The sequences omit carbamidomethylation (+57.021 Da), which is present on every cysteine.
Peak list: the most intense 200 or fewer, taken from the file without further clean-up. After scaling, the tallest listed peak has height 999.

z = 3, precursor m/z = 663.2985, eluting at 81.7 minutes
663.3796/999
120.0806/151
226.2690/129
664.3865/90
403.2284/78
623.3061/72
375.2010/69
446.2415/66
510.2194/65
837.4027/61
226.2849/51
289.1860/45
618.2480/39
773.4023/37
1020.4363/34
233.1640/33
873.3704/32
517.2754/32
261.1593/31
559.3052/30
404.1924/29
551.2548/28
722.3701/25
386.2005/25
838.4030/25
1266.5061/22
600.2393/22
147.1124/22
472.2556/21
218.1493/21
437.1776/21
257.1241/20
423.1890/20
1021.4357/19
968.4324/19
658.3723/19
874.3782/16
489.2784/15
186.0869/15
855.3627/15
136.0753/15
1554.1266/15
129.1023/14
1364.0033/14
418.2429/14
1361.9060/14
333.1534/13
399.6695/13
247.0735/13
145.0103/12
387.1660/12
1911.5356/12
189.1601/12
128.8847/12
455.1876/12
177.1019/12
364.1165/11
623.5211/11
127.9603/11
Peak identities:
m/z 147.1124: y1 +K
m/z 423.1890: y3 +M[Oxidation]E
m/z 510.2194: y4 +S
m/z 623.3061: y5 +I
m/z 722.3701: y6 +V
m/z 837.4027: y7 +D
m/z 968.4324: y8 +M
m/z 455.1876: b4
m/z 618.2480: b5 +Y
m/z 873.3704: b8 +PTG
m/z 1020.4363: b9 +F
m/z 1266.5061: b11 +MD
m/z 129.1023: y1-H2O
m/z 559.3052: y5-CH4SO
m/z 658.3723: y6-CH4SO
m/z 773.4023: y7-CH4SO
m/z 437.1776: b4-H2O
m/z 600.2393: b5-H2O
m/z 399.6695: b7-H2O²⁺
m/z 855.3627: b8-H2O
m/z 364.1165: int. SM[Oxidation]E
m/z 120.0806: immonium F
m/z 136.0753: immonium Y
m/z 838.4030: y7 M+1
m/z 874.3782: b8 M+1
m/z 1021.4357: b9 M+1
Peptide matches:
1. TDHTYPTGFMDVISM[Oxidation]EK: 99%
Chemical formula: C86H130N20O30S2
Monoisotopic mass: 1986.8703 Da
Error: +1.7 ppm
Source protein: 40S ribosomal protein S4 (CHLRE_06g308250v5, A8IMP6)
Taxon: Chlamydomonas reinhardtii
Order not shown by the fragments: T1-T4, P6-G8, M15-E16

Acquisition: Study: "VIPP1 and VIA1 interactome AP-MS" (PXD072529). The study's record names Synechocystis sp. PCC 6803 and Chlamydomonas reinhardtii. Conditions of this sample: extract: co-immunoprecipitation eluate, in-gel trypsin digest. Digested with trypsin. Fragmentation was carried out by HCD.